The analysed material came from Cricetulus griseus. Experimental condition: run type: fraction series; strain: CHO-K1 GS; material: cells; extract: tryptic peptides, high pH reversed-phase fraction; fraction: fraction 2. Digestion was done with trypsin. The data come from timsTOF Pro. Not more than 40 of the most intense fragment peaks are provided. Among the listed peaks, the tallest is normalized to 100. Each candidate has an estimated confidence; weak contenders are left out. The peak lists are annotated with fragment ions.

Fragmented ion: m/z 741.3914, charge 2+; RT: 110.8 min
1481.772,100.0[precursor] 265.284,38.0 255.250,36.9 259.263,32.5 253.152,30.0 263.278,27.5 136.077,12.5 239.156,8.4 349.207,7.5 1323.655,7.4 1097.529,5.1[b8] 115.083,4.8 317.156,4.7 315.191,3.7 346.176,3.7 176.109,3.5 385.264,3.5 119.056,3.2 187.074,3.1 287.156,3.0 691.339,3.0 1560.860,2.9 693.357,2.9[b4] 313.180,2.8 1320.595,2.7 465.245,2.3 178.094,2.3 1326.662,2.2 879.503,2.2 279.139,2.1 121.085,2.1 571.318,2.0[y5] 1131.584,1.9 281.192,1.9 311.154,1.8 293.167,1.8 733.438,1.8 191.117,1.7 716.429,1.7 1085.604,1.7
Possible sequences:
* [+304.2071]-MGEAFAADIPR, 0.60